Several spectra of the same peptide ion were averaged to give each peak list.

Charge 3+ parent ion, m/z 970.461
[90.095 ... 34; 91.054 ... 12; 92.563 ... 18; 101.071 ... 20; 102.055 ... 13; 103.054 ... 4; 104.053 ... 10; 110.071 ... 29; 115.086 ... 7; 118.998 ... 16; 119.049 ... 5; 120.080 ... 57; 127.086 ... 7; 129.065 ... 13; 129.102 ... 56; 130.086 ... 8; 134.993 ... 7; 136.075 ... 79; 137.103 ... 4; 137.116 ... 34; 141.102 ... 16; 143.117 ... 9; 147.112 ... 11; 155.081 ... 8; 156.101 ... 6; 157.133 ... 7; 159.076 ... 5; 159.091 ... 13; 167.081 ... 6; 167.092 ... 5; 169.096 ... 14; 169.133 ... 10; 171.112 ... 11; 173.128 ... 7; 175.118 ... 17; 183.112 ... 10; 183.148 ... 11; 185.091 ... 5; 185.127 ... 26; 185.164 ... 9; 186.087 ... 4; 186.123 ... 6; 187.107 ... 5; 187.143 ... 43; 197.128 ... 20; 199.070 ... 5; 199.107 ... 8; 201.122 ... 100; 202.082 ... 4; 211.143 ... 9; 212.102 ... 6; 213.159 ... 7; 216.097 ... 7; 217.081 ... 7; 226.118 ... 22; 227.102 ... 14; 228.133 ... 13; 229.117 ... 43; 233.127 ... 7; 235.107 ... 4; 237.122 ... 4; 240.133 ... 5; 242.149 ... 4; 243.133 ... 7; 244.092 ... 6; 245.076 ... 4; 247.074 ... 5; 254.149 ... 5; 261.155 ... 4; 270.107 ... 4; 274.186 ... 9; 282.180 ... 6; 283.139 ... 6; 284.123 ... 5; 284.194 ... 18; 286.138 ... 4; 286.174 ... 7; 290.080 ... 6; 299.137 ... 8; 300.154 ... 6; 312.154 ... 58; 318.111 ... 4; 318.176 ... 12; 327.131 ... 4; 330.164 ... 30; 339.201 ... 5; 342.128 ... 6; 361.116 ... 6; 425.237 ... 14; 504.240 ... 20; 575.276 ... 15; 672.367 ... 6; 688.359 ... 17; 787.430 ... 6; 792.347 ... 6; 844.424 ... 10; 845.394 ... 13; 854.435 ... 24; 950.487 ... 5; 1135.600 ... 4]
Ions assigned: 147.11 (y1); 261.16 (y2); 318.18 (y3); 504.24 (y5); 575.28 (y6); 688.36 (y7); 787.43 (y8); 950.49 (y9); 1135.60 (y11); 229.12 (b2); 330.16 (b3); 129.10 (y1-H2O); 130.09 (y1-NH3); 312.15 (b3-H2O); 425.24 (b4-H2O); 201.12 (a2); 242.15 (int. LAG); 244.09 (int. GEG); 284.19 (int. VLA); 286.17 (int. TLA); 290.08 (int. DCA); 318.11 (int. AMD); 361.12 (int. DCAA); 102.06 (imm E); 104.05 (imm M); 120.08 (imm F); 136.08 (imm Y)
Likeliest peptide: DITLAMDCAASEFYKDGKYVLAGEGNK
Est. probability: 90%
PTMs: none
Molecular formula: C127H197N31O43S2
Calculated mass: 2908.3623 Da
Protein match: Enolase (eno, P0A6P9)
Residues: 240-266
Taxon: Escherichia coli
Order taken from the database: D1-I2, L4-D16, G17-K18, G23-E24

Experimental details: The specimen is from Escherichia coli. The technique used to fragment the peptides was HCD.